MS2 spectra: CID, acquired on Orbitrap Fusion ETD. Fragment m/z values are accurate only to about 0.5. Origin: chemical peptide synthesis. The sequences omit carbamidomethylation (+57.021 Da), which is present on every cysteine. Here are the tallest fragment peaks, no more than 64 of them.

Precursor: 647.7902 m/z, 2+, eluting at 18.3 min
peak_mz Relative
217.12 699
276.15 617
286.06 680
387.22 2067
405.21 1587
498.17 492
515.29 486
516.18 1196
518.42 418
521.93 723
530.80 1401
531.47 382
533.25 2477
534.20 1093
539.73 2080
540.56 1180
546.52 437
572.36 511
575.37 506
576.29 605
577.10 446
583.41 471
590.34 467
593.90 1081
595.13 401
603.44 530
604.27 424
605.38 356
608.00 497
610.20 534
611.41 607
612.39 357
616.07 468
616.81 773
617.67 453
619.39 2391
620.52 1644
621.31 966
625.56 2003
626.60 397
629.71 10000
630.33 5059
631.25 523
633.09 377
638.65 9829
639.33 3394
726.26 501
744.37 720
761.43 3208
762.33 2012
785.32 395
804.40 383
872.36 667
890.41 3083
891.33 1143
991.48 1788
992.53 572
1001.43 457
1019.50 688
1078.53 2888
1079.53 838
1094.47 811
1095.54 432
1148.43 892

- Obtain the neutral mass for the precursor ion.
  1293.566 Da, calculated as (m/z − 1.00728) × 2.

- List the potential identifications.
  DTSTEDIQEEK
Reliability: very strong

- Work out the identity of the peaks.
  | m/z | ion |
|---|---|
| 533.25 | y4 |
| 761.43 | y6 |
| 890.41 | y7 |
| 991.48 | y8 |
| 1078.53 | y9 |
| 539.73 | y9++ |
| 590.34 | y10++ |
| 217.12 | b2 |
| 762.33 | b7 |
| 1019.50 | b9 |
| 1148.43 | b10 |
| 515.29 | y4-H2O |
| 530.80 | y9-H2O++ |
| 286.06 | b3-H2O |
| 516.18 | b5-H2O |
| 1001.43 | b9-H2O |
| 387.22 | b4-H2O or y3-H2O |
| 405.21 | b4 or y3 |
| 638.65 | precursor-H2O++ |
| 891.33 | y7 isotope |
| 992.53 | y8 isotope |
| 1079.53 | y9 isotope |

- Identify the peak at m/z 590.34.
  mz=590.34; ion=y10++; description=the last 10 residues (TSTEDIQEEK), charge 2+

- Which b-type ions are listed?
  b2, b7, b9 and b10.

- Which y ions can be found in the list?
  y4, y6, y7, y8, y9 and y10.